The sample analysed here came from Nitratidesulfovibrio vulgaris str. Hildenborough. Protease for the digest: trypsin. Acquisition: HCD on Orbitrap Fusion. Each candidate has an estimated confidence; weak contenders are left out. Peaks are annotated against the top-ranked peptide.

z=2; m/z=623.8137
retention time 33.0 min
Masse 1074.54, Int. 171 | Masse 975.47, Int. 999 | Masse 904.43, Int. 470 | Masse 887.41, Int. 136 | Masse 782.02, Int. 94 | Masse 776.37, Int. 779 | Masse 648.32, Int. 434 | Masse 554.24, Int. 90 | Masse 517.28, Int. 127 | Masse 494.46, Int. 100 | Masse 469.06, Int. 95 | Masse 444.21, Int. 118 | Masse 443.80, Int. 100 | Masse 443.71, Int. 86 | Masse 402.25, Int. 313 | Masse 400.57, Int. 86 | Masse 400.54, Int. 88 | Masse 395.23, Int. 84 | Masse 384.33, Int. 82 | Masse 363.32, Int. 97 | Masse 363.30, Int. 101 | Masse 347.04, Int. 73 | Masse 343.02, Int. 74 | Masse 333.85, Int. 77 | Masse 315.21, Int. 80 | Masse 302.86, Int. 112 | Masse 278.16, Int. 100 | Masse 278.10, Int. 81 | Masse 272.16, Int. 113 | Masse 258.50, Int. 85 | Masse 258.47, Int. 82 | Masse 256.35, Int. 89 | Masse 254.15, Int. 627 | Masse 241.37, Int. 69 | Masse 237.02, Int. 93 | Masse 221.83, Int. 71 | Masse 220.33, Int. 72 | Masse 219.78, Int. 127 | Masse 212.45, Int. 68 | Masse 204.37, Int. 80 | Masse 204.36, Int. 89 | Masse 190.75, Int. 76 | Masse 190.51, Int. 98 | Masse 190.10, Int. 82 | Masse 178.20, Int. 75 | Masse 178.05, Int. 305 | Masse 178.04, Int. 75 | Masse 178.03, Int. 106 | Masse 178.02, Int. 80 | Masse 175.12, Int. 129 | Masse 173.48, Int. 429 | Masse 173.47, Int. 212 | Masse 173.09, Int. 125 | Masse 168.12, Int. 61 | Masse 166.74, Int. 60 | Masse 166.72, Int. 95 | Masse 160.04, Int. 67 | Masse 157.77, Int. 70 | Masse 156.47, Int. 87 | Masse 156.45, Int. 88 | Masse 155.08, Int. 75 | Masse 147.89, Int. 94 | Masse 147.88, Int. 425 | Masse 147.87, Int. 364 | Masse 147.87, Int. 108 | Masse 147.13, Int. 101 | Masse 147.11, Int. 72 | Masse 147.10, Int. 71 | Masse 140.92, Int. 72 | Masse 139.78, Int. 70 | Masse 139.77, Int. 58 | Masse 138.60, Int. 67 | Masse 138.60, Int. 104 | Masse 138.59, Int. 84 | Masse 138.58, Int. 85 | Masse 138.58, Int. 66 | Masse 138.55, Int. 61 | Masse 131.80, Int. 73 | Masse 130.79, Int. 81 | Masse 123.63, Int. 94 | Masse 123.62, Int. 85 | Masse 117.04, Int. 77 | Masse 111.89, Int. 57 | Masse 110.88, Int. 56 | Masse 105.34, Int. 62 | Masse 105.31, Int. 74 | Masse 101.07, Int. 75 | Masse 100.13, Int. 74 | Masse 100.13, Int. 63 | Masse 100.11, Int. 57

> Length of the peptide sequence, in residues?
11 residues in total.

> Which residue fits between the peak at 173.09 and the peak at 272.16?
The spacing comes out at 99.07. That corresponds to valine (V), residue mass 99.07.

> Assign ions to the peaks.
175.12 is y1+ +R, 402.25 is y3+ +NI, 517.28 is y4+ +D, 648.32 is y5+ +M, 776.37 is y6+ +Q, 904.43 is y7+ +Q, 975.47 is y8+ +A, 1074.54 is y9+ +V, 173.09 is b2+ +AT, 272.16 is b3+ +V, 887.41 is y7-NH3+, 443.71 is y7-H2O++, 155.08 is b2-H2O+, 254.15 is b3-H2O+, 101.07 is imm Q

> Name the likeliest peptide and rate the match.
* ATVAQQMDNIR (99%)

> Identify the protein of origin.
Chemotaxis protein CheA (cheA-3, Q72AC5), residues 440 to 450.

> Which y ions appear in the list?
y1, y3, y4, y5, y6, y7, y8 and y9.

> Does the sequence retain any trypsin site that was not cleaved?
No missed cleavages.

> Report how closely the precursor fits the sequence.
m/z (calc) = 623.8141; error = -0.6 ppm.